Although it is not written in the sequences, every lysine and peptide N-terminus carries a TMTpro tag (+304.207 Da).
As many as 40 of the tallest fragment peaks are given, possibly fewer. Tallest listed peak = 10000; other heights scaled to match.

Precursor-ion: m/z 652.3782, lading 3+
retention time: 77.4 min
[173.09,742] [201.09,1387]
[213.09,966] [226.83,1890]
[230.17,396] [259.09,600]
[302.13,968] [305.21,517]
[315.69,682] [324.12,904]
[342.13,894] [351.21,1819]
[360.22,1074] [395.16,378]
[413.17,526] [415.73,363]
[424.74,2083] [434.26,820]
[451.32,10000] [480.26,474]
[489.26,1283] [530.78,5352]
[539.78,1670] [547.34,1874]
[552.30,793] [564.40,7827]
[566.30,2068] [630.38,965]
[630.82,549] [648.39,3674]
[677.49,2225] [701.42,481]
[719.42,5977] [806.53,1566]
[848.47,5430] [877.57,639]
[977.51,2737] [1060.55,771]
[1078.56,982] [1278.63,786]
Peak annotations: y1 = 451.32, y2 = 564.40, y3 = 677.49, y4 = 806.53, y5 = 877.57, b1 = 434.26, b2 = 547.34, b3 = 648.39, b4 = 719.42, b5 = 848.47, b6 = 977.51, b7 = 1078.56, b9 = 1278.63, b3-H2O = 630.38, b4-H2O = 701.42, b7-H2O = 1060.55, int. TA = 173.09, int. AE = 201.09, int. EE = 259.09, int. TAE = 302.13, cleaved tag = 305.21
Proposed peptide: EITAEETAELLK
Probability correct: 0.99
Modifications: only the fixed ones; Chemical formula: C74[13C]14H149N15[15N]4O29; Theoretical neutral mass: 1954.1120 Da; Precursor mass error: +0.4 ppm; Matched intensity: 68%

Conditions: Protease: trypsin. Tandem mass spectra were obtained on Orbitrap Fusion Lumos.